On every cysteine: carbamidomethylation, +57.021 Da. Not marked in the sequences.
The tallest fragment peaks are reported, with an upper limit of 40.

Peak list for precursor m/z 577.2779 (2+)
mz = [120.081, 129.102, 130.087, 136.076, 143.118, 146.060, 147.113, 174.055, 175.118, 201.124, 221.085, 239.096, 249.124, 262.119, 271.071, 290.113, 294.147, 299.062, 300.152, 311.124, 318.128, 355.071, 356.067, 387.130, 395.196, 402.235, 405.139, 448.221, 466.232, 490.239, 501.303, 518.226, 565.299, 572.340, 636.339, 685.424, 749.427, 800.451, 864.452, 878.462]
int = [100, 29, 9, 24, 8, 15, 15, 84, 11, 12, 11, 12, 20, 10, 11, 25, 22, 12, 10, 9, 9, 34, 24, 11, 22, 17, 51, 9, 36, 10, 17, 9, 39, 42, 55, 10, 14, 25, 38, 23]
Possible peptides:
1) AW(diox)DIAVATM(ox)K (0.90)
Modifications: dioxidation on W2 and oxidation on M9; Chemical formula: C50H80N12O17S; Precursor error: -6.3 ppm; Backbone bonds with an ion: 8 of 9; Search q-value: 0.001
Assignments: 147.113 (y1), 294.147 (y2), 395.196 (y3), 466.232 (y4), 565.299 (y5), 636.339 (y6), 749.427 (y7), 864.452 (y8), 290.113 (b2), 405.139 (b3), 518.226 (b4), 129.102 (y1-H2O), 130.087 (y1-NH3), 402.235 (y4-CH4SO), 448.221 (y4-H2O), 501.303 (y5-CH4SO), 572.340 (y6-CH4SO), 685.424 (y7-CH4SO), 800.451 (y8-CH4SO), 387.130 (b3-H2O), 262.119 (a2)

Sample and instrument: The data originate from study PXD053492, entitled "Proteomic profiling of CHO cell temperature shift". The biological source of the sample is Cricetulus griseus. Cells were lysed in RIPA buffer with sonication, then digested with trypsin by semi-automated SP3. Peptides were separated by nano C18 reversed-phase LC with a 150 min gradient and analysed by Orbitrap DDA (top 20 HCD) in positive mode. Conditions of this sample: strain: CHO-K1 (monoclonal antibody producing); material: cells; medium: SFM-II; treatment: 37 °C (no shift). Protease for the digest: trypsin. Tandem mass spectra were obtained on Orbitrap Eclipse by means of HCD fragmentation.